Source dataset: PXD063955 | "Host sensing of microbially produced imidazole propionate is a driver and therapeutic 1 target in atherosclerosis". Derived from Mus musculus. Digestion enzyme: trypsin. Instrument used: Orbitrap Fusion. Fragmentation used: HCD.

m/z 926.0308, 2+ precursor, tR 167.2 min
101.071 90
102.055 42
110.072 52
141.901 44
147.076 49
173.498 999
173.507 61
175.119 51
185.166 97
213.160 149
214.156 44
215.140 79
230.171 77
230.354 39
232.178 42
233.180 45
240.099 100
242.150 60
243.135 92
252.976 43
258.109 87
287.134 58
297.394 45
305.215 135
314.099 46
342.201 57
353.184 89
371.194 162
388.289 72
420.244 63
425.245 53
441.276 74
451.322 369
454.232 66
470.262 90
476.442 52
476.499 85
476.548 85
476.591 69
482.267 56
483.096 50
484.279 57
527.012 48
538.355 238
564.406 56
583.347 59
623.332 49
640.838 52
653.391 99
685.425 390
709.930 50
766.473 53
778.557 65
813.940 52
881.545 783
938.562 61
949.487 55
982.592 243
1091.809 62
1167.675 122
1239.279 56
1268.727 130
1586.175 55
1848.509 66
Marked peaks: 451.322 -> y1 +K(+304.21); 538.355 -> y2 +S; 685.425 -> y3 +F; 881.545 -> y5 +PV; 982.592 -> y6 +T; 1167.675 -> y8 +GQ; 1268.727 -> y9 +T; 213.160 -> b2 +VL; 342.201 -> b3 +E; 470.262 -> b4 +Q; 583.347 -> b5 +L; 766.473 -> y4-H2O; 185.166 -> a2; 287.134 -> TGQ internal; 353.184 -> LEQ-H2O internal; 371.194 -> LEQ internal; 484.279 -> LEQL internal; 101.071 -> immonium Q; 102.055 -> immonium E; 305.215 -> intact tag
Rank 1: VLEQLTGQTPVFSK(+304.21)
ID confidence: high, 99%
Matched intensity: 49%; Cleavages seen: 10 of 13; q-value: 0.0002; Protein: Large ribosomal subunit protein uL5 (Rpl11, Q9CXW4); Location: 39-52; Species: Mus musculus; Measured neutral mass: 1850.047 Da; Residues the ladder does not order: V1-L2, G7-Q8, P10-V11